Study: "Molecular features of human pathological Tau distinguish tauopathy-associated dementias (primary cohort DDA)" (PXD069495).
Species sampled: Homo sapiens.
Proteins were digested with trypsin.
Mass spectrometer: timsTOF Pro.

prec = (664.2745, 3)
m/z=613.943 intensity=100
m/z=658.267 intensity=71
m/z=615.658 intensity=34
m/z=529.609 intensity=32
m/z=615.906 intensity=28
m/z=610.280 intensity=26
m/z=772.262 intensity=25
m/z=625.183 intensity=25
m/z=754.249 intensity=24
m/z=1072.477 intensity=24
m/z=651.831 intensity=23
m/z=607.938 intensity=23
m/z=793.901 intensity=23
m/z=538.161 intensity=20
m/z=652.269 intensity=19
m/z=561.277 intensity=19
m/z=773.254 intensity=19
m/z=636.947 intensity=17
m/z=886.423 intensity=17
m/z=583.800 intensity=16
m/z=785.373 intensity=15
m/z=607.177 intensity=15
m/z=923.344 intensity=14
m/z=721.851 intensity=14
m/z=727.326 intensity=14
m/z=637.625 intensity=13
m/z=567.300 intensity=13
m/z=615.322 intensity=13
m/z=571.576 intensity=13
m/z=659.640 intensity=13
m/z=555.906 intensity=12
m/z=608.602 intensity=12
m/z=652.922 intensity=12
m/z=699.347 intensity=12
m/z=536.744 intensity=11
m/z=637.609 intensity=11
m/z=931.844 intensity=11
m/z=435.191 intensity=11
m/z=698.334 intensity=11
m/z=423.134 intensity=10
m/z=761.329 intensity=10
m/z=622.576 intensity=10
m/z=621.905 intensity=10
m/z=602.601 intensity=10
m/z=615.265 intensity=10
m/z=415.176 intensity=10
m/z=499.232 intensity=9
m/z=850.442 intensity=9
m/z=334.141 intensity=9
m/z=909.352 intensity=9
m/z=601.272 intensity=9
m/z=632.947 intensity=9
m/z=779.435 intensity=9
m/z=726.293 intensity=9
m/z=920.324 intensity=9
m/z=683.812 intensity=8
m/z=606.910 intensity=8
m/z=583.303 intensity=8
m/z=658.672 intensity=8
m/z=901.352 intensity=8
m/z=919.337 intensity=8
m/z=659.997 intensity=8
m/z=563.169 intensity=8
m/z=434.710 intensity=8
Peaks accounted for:
561.28	y4
698.33	y5 +H
785.37	y6 +S
886.42	y7 +T
1072.48	y9 +GE
536.74	y9^2
610.28	y10^2 +F
683.81	y11^2 +F
727.33	y12^2 +S
613.94	y15^3 +RDD
423.13	b3 +C(+47.98)RD
538.16	b4 +D
625.18	b5 +S
772.26	b6 +F
919.34	b7 +F
434.71	y7-H2O^2
435.19	y7-NH3^2
499.23	y8-H2O^2
601.27	y10-H2O^2
607.18	b5-H2O
754.25	b6-H2O
658.27	prec-H2O^3
334.14	internal-FGE
415.18	internal-HNY
Top hit: C(+47.98)RDDSFFGETSHNYHK
Match confidence: 0.85
Alternative assignments: anything else (prob. 0.15)
Mods: trioxidation on C1
Error: +5.3 ppm
Bond coverage: 10 of 15
Species: Homo sapiens